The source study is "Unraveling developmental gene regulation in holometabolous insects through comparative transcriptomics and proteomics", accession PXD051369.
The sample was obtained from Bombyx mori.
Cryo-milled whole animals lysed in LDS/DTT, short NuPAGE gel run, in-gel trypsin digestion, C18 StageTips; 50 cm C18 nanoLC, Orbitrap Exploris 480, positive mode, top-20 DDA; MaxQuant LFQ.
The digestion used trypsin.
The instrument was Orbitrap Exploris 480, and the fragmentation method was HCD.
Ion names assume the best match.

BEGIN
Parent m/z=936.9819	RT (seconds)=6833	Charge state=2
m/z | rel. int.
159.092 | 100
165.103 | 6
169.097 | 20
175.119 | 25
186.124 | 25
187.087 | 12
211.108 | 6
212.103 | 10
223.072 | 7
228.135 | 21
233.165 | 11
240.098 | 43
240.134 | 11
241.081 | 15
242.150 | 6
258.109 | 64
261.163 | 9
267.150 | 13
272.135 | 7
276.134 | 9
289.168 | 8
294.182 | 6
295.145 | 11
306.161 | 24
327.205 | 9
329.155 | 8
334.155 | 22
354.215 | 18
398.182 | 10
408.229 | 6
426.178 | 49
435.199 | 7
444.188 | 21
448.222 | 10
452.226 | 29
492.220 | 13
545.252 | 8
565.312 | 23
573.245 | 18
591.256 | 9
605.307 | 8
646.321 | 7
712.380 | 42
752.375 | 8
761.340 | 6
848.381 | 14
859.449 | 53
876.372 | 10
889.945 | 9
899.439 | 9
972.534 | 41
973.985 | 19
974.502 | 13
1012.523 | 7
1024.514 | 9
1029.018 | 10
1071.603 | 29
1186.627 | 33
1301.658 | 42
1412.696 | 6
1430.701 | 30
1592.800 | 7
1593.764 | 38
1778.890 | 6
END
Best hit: no confident match